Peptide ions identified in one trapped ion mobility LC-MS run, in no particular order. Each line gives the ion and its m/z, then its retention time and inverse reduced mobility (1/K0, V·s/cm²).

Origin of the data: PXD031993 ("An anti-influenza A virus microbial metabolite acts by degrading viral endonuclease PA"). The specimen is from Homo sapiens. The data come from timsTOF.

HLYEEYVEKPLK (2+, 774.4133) RT 29.3 min; 1/K0 = 1.097
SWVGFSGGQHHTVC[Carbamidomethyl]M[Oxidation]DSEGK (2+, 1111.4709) RT 23.5 min; 1/K0 = 1.236
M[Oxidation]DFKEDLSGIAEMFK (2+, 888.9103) RT 78.8 min; 1/K0 = 1.118
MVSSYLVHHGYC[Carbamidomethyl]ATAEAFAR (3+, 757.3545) RT 43.5 min; 1/K0 = 0.978
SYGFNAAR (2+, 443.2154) RT 19.6 min; 1/K0 = 0.820
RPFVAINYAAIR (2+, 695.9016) RT 47.8 min; 1/K0 = 1.005
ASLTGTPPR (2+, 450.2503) RT 7.6 min; 1/K0 = 0.825
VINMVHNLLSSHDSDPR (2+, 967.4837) RT 42.9 min; 1/K0 = 1.194
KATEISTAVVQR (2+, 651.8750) RT 17.6 min; 1/K0 = 0.967
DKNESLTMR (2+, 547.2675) RT 11.1 min; 1/K0 = 0.885
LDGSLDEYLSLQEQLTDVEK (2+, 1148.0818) RT 80.0 min; 1/K0 = 1.279
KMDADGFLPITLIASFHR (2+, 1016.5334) RT 82.8 min; 1/K0 = 1.210
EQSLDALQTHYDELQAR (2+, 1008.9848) RT 44.2 min; 1/K0 = 1.191
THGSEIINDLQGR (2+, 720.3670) RT 29.4 min; 1/K0 = 0.989
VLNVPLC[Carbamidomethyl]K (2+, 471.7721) RT 30.4 min; 1/K0 = 0.833
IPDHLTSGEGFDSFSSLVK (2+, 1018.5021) RT 63.9 min; 1/K0 = 1.204
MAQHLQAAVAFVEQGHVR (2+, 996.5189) RT 45.8 min; 1/K0 = 1.288
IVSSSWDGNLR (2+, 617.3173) RT 35.2 min; 1/K0 = 0.897
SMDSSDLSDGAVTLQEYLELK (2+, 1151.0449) RT 81.6 min; 1/K0 = 1.281
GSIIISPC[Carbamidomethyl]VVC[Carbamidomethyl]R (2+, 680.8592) RT 50.7 min; 1/K0 = 0.980
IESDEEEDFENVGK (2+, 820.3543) RT 32.0 min; 1/K0 = 1.052
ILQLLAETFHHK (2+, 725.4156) RT 53.0 min; 1/K0 = 1.077
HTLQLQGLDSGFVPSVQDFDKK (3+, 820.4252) RT 63.4 min; 1/K0 = 1.074
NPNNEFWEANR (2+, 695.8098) RT 34.7 min; 1/K0 = 0.950
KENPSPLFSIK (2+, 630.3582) RT 38.6 min; 1/K0 = 0.945
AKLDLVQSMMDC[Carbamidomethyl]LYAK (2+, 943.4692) RT 77.8 min; 1/K0 = 1.194
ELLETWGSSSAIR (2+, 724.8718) RT 53.3 min; 1/K0 = 0.999
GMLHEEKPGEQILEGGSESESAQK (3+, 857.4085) RT 27.9 min; 1/K0 = 0.994
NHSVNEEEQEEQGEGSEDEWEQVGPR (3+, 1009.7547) RT 32.4 min; 1/K0 = 0.986
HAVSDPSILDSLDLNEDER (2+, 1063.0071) RT 60.3 min; 1/K0 = 1.199
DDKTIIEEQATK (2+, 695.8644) RT 20.5 min; 1/K0 = 0.977
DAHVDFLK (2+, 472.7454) RT 30.9 min; 1/K0 = 0.852
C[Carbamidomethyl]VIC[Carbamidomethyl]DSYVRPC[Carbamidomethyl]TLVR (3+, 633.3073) RT 44.8 min; 1/K0 = 0.895
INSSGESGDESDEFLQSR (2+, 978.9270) RT 31.9 min; 1/K0 = 1.132
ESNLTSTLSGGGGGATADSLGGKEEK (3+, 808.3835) RT 67.4 min; 1/K0 = 0.945
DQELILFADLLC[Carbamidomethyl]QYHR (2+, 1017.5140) RT 87.0 min; 1/K0 = 1.266
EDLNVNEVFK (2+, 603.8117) RT 49.1 min; 1/K0 = 0.939
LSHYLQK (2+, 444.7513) RT 9.1 min; 1/K0 = 0.814
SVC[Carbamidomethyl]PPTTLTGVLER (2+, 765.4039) RT 56.5 min; 1/K0 = 1.044